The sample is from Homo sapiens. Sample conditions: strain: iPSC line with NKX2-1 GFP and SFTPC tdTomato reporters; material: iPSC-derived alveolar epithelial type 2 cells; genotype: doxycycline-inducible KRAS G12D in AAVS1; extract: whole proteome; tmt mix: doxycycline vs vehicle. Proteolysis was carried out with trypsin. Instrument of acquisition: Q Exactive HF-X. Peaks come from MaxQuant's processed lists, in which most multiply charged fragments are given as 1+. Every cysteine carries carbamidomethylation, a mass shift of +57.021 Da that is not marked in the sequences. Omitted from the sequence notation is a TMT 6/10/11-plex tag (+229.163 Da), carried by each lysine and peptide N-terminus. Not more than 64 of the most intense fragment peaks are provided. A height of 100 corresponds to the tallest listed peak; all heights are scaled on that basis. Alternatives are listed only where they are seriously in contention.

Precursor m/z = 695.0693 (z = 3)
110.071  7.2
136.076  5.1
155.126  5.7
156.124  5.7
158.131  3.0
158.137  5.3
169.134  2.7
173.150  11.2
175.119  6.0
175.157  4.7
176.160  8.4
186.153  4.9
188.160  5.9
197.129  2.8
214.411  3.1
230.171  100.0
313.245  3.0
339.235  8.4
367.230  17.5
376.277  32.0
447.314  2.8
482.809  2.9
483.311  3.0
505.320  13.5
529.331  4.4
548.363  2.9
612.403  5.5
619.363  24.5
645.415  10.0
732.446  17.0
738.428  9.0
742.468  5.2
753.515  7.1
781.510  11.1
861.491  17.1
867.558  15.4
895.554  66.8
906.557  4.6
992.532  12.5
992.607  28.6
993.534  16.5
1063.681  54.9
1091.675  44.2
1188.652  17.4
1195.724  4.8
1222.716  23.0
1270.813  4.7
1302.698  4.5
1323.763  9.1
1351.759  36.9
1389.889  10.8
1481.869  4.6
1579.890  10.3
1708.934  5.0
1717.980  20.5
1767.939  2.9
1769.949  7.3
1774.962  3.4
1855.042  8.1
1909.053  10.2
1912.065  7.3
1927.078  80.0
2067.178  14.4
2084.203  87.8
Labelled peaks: y1 (376.28), y2 (505.32), y3 (619.36), y4 (732.45), y5 (861.49), y6 (992.53), y8 (1188.65), y9 (1302.70), b1 (367.23), b3 (781.51), b4 (895.55), b5 (992.61), b6 (1091.68), b7 (1222.72), b8 (1351.76), a1 (339.24), a3 (753.52), a4 (867.56), a6 (1063.68), a8 (1323.76), internal GKN (529.33), immonium H (110.07), tag ion (230.17)
Best hit: HGKNPVMELNEK (0.99)
Modified residues: only the fixed ones
Molecular formula: C83[13C]12H158N21[15N]3O25S
Theoretical neutral mass: 2082.1864 Da
Precursor error: -0.2 ppm
Bonds covered: 10 of 11
Protein's organism: Homo sapiens
Observed mass: 2082.186 Da
Stretches of unproven order: G2-K3